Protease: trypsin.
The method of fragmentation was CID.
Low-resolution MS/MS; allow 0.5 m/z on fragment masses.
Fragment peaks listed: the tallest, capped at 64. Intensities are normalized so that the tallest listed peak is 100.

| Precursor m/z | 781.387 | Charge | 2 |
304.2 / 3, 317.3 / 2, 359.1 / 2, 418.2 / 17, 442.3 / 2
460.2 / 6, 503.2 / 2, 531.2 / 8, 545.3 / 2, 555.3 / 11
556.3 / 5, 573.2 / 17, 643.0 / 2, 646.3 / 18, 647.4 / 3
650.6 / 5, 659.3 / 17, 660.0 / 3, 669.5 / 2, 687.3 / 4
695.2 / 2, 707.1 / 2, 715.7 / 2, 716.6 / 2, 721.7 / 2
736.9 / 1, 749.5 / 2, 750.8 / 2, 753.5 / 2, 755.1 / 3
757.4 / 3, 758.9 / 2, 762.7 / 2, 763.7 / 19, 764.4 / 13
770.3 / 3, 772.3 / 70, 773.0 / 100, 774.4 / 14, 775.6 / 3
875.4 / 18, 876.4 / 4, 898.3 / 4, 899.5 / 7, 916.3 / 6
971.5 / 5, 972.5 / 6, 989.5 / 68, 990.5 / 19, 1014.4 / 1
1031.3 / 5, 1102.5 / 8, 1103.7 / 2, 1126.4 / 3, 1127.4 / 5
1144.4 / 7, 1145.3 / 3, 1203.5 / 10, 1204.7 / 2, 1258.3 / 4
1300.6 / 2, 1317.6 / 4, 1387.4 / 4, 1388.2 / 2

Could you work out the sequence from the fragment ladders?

In neutral form, the 2+ precursor at m/z 781.387 has a mass of 1560.759 Da.

y-ion series, C-terminus onward, starting at 19.018 (water plus a proton):
y2 304.2: +285.2 = maybe E + R, or V + W; order not shown
y3 418.2: +114.0 = N
y4 531.2: +113.0 = L/I
y5 646.3: +115.1 = D
y6 774.4: +128.1 = K/Q
y7 875.4: +101.0 = T
y8 989.5: +114.1 = N
y9 1102.5: +113.0 = L/I
y10 1203.5: +101.0 = T
y11 1317.6: +114.1 = N
Subtract the last y ion from the whole peptide (MH+): 244.2 = maybe D + E, or F + P, or L/I + M, or M(+15.99) + P; order not shown

The b ions, taken from the N-terminus, build up from a proton (1.007):
b? 359.1: +358.1 = a gap of unknown composition
b? 460.2: +101.1 = T
b? 573.2: +113.0 = L/I
b? 687.3: +114.1 = N
b? 916.3: +229.0 = maybe D + N, or K/Q + T; order not shown

These steps get as far as [244.2]NTLNT(K/Q)DLN[285.2], leaving the gaps open. Mass does not tell L from I, so L stands for either.

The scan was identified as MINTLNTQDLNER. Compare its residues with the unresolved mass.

244.2 Da is MI, whose residues add up to 244.125.
285.2 Da is ER, whose residues add up to 285.144.
The peptide's calculated mass is 1560.757 Da.

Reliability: 99%
Identified fragments: 304.2 y2; 359.1 b3; 418.2 y3; 442.3 b4-H2O; 460.2 b4; 531.2 y4; 555.3 b5-H2O; 573.2 b5; 646.3 y5; 647.4 y5 isotope; 659.3 y11++ or a6; 687.3 b6; 757.4 y6-NH3; 770.3 b7-H2O; 772.3 parent-H2O++; 774.4 y6; 775.6 y6 isotope; 875.4 y7; 876.4 y7 isotope; 898.3 b8-H2O; 899.5 b8-NH3; 916.3 b8; 971.5 y8-H2O; 972.5 y8-NH3; 989.5 y8; 990.5 y8 isotope; 1014.4 b9-NH3; 1102.5 y9; 1103.7 y9 isotope; 1126.4 b10-H2O; 1127.4 b10-NH3; 1203.5 y10; 1204.7 y10 isotope; 1300.6 y11-NH3; 1317.6 y11